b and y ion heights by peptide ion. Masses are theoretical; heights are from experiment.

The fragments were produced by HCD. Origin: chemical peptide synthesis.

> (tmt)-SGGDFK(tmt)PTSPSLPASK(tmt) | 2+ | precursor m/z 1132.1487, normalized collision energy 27
376.276 18 y1
463.308 16 y2
546.272 43 b4
631.398 100 y4
668.369 3 b9++
693.341 7 b5
744.482 9 y5
785.982 13 y11++
816.953 17 b12++
859.516 92 y12++
900.998 6 b14++
928.567 39 y7
944.514 9 b15++
945.540 4 y14++
974.051 13 y15++
1015.599 12 y8
1050.598 70 b6
1213.699 59 y10
1248.699 4 b8
1335.731 14 b9
1519.816 4 b11
1632.900 16 b12
1718.025 8 y12

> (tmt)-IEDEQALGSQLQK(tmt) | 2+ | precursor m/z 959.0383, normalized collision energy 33
343.254 40 b1
376.276 66 y1
472.297 36 b2
504.334 48 y2
587.324 100 b3
617.418 34 y3
716.366 34 b4
745.477 16 y4
832.509 21 y5
844.425 42 b5
889.530 70 y6
915.462 55 b6
1002.615 34 y7
1028.546 41 b7
1073.652 25 y8
1085.568 16 b8
1172.600 10 b9
1201.710 16 y9
1300.658 14 b10
1330.753 28 y10
1413.742 11 b11
1445.780 10 y11
1541.801 8 b12
1574.822 9 y12

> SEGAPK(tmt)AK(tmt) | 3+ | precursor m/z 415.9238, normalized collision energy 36
217.082 26 b2
274.103 28 b3
345.140 2 b4
376.276 10 y1
402.789 14 y3++
447.313 15 y2
451.315 100 y4++
486.834 5 y5++
515.345 42 y6++
579.866 1 y7++

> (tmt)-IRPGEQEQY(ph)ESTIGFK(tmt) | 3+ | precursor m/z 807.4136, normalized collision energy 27
343.254 5 b1
376.276 26 y1
391.740 8 b5++
455.769 10 b6++
499.355 16 b2
520.290 26 b7++
523.344 24 y2
580.366 100 y3
584.320 18 b8++
693.450 30 y4
705.834 19 b9++
770.356 44 b10++
794.497 15 y5
813.872 23 b11++
864.396 22 b12++
881.529 18 y6
912.916 12 y13++
920.938 25 b13++
949.448 18 b14++
961.443 14 y14++
1010.572 6 y7
1022.983 6 b15++
1253.602 3 y8

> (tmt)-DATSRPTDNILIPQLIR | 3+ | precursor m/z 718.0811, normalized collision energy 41
175.119 79 y1
288.203 9 y2
313.703 6 y5++
345.197 26 b1
380.711 18 b5++
401.287 8 y3
416.234 20 b2
479.761 3 b7++
517.282 22 b3
529.346 6 y4
537.275 76 b8++
594.296 59 b9++
604.314 16 b4
626.398 83 y5
650.838 69 b10++
707.380 100 b11++
739.482 25 y6
760.415 3 b5
763.922 44 b12++
774.965 1 y13++
812.449 3 b13++
818.481 2 y14++
852.567 36 y7
869.005 2 y15++
876.478 7 b14++
904.523 26 y16++
965.651 11 y8
989.562 4 b16++
1073.542 5 b8
1079.693 39 y9
1187.585 4 b9
1194.720 6 y10
1295.768 3 y11
1300.669 3 b10
1392.821 21 y12
1413.754 5 b11
1526.838 2 b12

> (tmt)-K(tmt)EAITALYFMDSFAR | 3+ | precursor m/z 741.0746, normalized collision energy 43
175.119 54 y1
246.156 5 y2
294.218 11 b1++
358.739 81 b2++
394.258 85 b3++
450.800 43 b4++
480.257 91 y4
501.323 87 b5++
536.842 100 b6++
587.428 9 b1
593.384 40 b7++
595.283 10 y5
674.916 19 b8++
716.471 14 b2
726.324 22 y6
787.508 13 b3
873.392 28 y7
900.592 10 b4
1001.640 10 b5
1036.456 22 y8
1072.677 8 b6
1149.540 13 y9
1220.577 11 y10
1321.625 11 y11

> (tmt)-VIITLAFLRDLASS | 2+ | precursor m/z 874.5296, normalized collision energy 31
193.082 5 y2
264.119 4 y3
329.239 100 b1
442.323 67 b2
555.407 34 b3
628.918 7 b9++
656.454 26 b4
686.432 40 b10++
742.974 15 b11++
769.539 18 b5
778.492 27 b12++
822.008 43 b13++
840.576 23 b6
908.484 11 y8
979.521 14 y9
987.644 11 b7
1092.605 11 y10
1193.652 24 y11
1306.737 20 y12
1419.821 30 y13

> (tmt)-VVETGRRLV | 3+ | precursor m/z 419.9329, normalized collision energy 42
118.086 4 y1
231.170 5 y2
300.701 1 y5++
329.239 100 b1
351.224 11 y6++
415.746 11 y7++
428.307 63 b2
436.264 5 b6++
465.280 12 y8++
557.350 28 b3
658.397 3 b4
701.442 1 y6
830.484 4 y7
871.520 1 b6
929.553 2 y8

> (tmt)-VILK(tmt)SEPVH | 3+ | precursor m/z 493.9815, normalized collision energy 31
156.077 77 y1
255.145 2 y2
329.239 5 b1
352.198 6 y3
442.323 6 b2
456.836 10 b4++
500.352 10 b5++
555.407 2 b3
564.873 86 b6++
576.353 2 y8++
613.400 55 b7++
662.934 100 b8++
1128.739 2 b6

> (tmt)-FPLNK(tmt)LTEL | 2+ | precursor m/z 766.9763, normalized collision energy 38
377.239 100 b1
474.291 4 b2
529.842 18 b5++
530.334 7 y7++
578.861 5 y8++
586.384 23 b6++
587.375 7 b3
636.908 18 b7++
701.418 31 b4
832.534 7 y5
946.577 10 y6
1058.676 1 b5
1059.661 4 y7
1156.714 56 y8

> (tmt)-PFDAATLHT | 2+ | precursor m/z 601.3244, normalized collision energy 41
120.066 12 y1
257.124 47 y2
474.291 11 b2
589.318 100 b3
660.355 57 b4
731.393 84 b5
832.440 79 b6
945.524 12 b7